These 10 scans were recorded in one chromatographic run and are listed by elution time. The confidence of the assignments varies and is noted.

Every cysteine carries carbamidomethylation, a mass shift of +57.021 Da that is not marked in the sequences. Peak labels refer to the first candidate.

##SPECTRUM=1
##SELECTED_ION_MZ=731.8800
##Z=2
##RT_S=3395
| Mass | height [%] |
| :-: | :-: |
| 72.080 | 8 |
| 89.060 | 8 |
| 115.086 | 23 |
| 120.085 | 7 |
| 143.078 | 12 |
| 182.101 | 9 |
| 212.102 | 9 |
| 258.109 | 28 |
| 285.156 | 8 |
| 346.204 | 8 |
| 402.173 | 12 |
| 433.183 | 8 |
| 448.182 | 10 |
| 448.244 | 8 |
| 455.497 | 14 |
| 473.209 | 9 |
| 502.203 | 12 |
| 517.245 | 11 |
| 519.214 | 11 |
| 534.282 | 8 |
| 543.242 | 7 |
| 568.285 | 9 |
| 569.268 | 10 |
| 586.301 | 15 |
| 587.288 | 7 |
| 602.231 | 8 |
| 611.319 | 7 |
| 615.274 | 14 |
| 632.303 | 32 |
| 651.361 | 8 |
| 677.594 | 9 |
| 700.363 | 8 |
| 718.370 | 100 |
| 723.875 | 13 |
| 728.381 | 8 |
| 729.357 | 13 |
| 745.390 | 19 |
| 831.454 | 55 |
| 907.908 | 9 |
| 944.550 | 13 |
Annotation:
346.20: y4
534.28: y6
718.37: y8
831.45: y9
944.55: y10
258.11: b3
519.21: b5
632.30: b6
745.39: b7
700.36: y8-H2O
502.20: b5-NH3
615.27: b6-NH3
Leading candidate: [Formyl]-AASFNIIPSSTGAAK (long shot); alternatively AAS[Formyl]FNIIPSSTGAAK (long shot)
Same sequence; the site is what is uncertain.

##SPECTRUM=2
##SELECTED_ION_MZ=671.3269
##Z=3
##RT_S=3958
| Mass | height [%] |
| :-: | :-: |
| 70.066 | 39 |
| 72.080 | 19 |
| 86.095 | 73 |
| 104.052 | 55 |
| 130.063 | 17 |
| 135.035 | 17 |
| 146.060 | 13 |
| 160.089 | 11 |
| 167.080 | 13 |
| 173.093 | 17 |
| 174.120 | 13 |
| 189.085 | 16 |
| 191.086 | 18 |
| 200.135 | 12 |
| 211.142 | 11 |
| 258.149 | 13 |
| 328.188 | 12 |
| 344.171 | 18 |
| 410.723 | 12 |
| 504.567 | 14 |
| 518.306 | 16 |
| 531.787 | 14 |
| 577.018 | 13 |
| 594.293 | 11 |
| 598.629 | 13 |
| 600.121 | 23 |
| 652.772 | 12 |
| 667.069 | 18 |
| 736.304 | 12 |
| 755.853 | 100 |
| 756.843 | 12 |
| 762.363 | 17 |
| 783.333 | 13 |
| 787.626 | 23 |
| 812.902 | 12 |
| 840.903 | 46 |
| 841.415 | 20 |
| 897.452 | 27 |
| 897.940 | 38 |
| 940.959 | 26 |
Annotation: -
Leading candidate: unassigned

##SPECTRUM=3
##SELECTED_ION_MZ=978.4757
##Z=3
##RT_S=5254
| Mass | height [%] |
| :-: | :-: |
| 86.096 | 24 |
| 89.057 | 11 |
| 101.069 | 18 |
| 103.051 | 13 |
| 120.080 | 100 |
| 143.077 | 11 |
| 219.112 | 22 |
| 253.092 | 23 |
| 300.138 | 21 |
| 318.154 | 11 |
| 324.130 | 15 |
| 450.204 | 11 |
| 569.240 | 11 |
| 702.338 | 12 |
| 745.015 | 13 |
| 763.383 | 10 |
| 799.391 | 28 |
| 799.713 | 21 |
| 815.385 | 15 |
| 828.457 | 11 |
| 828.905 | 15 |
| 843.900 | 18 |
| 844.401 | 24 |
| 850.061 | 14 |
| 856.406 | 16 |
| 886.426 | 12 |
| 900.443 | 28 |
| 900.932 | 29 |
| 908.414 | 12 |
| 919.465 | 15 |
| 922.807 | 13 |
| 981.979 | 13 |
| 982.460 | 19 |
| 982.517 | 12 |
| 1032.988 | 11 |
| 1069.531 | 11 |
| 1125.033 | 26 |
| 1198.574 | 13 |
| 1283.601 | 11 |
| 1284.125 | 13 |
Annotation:
253.09: b2
324.13: b3
815.39: b15++
843.90: b16++
900.44: b17++
981.98: b18++
1125.03: b21++
1198.57: b22++
1283.60: b24-H2O++
86.10: immonium L/I
120.08: immonium F
844.40: b16++ M+1
Leading candidate: DHASVQINVGHLDENGIYTGQFSTFAL (very likely)
Modified residues: none
Error: +2.1 ppm
Backbone bonds with an ion: 8 of 26
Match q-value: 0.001

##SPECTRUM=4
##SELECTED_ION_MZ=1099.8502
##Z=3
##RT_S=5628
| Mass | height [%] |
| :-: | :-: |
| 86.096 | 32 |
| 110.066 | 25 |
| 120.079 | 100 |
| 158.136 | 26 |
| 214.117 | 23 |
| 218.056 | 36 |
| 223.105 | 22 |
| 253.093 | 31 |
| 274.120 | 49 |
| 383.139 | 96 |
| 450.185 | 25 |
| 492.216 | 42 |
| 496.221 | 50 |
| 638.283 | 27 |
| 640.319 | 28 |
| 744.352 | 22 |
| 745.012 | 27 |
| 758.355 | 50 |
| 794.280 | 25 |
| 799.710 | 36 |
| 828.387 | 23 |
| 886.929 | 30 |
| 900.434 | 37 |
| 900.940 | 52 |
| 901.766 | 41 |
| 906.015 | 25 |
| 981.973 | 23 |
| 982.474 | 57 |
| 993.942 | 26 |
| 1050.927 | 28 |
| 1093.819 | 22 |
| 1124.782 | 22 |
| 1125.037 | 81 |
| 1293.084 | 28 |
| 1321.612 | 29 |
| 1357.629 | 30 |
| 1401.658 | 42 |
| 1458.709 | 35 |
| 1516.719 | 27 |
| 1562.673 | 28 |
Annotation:
223.11: y2
383.14: y3
496.22: y4
253.09: b2
638.28: b6
758.36: b14++
900.43: b17++
981.97: b18++
1125.04: b21++
1401.66: b26++
1321.61: y24-H2O++
492.22: b5-H2O
1357.63: b25-NH3++
214.12: int NV
274.12: int LC
86.10: immonium L/I
120.08: immonium F
900.94: b17++ M+1
Leading candidate: DHASVQINVGHLDENGIYTGQFSTFALCGF (very likely)
Modified residues: only the fixed ones
Error: +2.8 ppm
Backbone bonds with an ion: 9 of 29
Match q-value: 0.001

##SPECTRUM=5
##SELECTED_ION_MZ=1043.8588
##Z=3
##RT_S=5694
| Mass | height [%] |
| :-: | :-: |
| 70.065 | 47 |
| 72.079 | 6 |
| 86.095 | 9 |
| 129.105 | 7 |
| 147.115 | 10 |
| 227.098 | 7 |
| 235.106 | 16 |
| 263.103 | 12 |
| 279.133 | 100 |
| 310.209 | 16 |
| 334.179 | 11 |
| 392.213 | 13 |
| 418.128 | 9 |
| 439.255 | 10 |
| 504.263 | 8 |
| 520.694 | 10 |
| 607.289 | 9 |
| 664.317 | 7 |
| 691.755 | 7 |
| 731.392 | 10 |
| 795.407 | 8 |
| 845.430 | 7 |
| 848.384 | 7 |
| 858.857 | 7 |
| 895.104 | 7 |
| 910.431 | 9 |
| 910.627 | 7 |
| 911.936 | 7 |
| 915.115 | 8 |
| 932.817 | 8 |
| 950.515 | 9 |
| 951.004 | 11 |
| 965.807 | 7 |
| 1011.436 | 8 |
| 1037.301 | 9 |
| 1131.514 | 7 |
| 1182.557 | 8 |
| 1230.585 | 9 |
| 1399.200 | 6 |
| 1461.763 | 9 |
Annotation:
147.12: y1
504.26: y4
795.41: y7
910.43: y8
1461.76: y13
731.39: y13++
845.43: y15++
950.52: y17++
932.82: y25+++
235.11: b2
334.18: b3
607.29: b5
1131.51: b10
1230.59: b11
439.26: int PIVE
70.07: immonium P
72.08: immonium V
86.10: immonium L/I
Leading candidate: YAVICQ[Ammonia-loss]ENGLVPIVEPEILVDGPHDIEK (long shot); alternatively YAVICQEN[Ammonia-loss]GLVPIVEPEILVDGPHDIEK (long shot)
Same sequence; the site is what is uncertain.

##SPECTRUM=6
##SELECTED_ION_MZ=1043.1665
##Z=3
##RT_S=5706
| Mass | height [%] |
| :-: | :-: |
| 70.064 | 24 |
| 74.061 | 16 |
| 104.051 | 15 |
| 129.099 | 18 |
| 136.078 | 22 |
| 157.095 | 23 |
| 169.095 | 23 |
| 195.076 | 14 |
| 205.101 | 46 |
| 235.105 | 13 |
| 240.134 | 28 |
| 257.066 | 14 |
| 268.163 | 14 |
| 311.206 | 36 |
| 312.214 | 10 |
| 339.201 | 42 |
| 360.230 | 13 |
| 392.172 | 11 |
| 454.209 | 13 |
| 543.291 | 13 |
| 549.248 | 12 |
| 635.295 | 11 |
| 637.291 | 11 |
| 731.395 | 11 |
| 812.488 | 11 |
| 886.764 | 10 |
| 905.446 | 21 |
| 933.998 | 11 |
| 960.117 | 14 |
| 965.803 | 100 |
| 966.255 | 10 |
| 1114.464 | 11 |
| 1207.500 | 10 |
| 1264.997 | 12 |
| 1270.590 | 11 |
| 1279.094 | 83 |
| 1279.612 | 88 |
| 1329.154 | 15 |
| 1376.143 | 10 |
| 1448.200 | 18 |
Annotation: -
Leading candidate: not identified

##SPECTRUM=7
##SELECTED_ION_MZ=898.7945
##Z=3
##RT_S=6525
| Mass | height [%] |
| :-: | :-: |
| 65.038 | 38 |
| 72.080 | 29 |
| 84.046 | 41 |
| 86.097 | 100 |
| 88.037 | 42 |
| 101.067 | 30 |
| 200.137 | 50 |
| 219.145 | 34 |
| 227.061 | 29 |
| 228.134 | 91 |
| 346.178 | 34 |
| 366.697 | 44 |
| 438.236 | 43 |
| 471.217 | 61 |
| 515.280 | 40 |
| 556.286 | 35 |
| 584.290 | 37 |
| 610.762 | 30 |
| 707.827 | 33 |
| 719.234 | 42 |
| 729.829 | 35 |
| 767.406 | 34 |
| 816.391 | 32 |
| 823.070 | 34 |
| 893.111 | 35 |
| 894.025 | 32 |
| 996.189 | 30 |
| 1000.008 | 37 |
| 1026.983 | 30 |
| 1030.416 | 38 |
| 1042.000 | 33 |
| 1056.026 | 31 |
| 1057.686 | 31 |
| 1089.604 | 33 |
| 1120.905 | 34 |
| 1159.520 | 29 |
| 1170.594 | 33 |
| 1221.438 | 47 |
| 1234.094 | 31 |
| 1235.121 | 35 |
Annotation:
1056.03: y19++
228.13: b2
471.22: b4
200.14: a2
893.11: p-NH3+++
72.08: immonium V
86.10: immonium L/I
Leading candidate: NLQDIIAILGMDELSEDDKLTVAR with a sodium ion in place of a proton (+21.982 Da); the site is not settled (toss-up)

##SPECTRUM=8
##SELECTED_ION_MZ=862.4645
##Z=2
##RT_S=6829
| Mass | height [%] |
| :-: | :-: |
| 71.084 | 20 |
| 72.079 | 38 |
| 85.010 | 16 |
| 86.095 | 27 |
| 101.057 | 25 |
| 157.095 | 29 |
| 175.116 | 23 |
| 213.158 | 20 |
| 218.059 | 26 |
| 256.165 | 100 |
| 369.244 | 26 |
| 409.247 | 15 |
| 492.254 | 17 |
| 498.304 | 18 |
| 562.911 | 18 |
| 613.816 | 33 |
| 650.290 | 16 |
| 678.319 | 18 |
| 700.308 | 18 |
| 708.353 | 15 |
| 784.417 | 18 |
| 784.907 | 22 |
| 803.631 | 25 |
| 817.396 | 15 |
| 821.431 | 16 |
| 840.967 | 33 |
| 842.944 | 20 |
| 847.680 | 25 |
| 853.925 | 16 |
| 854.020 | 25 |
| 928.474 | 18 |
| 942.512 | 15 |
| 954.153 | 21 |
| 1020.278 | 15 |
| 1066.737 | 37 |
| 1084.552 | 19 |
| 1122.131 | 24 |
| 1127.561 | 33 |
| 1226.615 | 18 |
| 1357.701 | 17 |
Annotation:
175.12: y1
492.25: y4
678.32: y6
928.47: y8
1127.56: y10
1226.62: y11
613.82: y11++
784.42: y14++
157.10: b1
256.17: b2
369.24: b3
853.93: p-NH3++
213.16: int VL
72.08: immonium V
86.10: immonium L/I
Leading candidate: [Carbamyl]-LVLEVAQHLGESMVR (very likely)
Modified residues: carbamylation on the N-terminus
Error: +3.3 ppm
Backbone bonds with an ion: 9 of 14
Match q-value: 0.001

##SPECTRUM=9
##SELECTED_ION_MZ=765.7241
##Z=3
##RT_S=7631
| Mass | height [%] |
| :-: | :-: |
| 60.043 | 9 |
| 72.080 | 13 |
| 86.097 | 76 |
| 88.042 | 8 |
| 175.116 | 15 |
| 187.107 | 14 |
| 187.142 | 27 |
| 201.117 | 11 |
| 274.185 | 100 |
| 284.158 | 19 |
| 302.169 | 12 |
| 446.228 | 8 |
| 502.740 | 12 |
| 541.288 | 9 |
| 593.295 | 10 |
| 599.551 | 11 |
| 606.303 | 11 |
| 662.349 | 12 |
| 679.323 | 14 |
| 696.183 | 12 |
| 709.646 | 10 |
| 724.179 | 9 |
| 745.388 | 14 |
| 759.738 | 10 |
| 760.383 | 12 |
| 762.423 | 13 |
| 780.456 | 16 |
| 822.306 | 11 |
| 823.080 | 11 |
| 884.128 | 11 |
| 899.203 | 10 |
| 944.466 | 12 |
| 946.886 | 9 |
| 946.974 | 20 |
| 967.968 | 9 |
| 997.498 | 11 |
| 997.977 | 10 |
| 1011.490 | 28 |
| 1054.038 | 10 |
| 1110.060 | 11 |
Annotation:
175.12: y1
274.19: y2
446.23: y4
745.39: y7
944.47: y9
946.97: y19++
997.50: y20++
1054.04: y21++
302.17: b3
284.16: b3-H2O
60.04: immonium S
72.08: immonium V
86.10: immonium L/I
Leading candidate: STLTDSLVAAAGIIAQEVAGDVR plus a calcium ion in place of two protons (+37.947 Da), site not determined (toss-up)

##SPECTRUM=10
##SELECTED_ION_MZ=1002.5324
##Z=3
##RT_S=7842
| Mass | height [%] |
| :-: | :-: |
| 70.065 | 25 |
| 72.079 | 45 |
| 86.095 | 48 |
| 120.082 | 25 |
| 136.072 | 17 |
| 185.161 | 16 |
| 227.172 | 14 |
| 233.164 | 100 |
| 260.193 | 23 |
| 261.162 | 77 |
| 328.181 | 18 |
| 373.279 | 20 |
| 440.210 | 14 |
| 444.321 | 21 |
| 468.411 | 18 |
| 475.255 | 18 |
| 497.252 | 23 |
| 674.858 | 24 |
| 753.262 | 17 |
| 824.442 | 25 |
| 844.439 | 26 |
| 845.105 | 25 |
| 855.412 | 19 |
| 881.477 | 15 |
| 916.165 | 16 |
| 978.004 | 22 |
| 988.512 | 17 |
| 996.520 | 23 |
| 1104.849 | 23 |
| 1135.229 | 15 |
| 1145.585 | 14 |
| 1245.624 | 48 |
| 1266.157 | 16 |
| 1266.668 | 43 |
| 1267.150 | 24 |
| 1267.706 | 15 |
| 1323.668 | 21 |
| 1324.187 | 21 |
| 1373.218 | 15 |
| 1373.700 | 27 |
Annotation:
260.19: y2
373.28: y3
444.32: y4
1245.62: y13
1266.16: y25++
1323.67: y26++
1373.22: y27++
261.16: b2
475.26: b4
233.16: a2
996.52: p-H2O+++
440.21: int VDPQ
70.07: immonium P
72.08: immonium V
86.10: immonium L/I
120.08: immonium F
1266.67: y25++ M+1
Leading candidate: FLVDPQTEGIILIGEIGGTAEEDAAALIK plus a sodium ion in place of a proton (+21.982 Da), site not determined (toss-up)

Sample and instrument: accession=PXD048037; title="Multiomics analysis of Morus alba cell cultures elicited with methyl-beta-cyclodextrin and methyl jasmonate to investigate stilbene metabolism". The origin of the sample is Morus alba. Sample conditions: material: suspension culture cells; extract: total protein, phenol extraction, tryptic digest; treatment: control (unelicited); time: 72 h. The protease used was trypsin. Which instrument and fragmentation? 6550 iFunnel Q-TOF LC/MS and CID.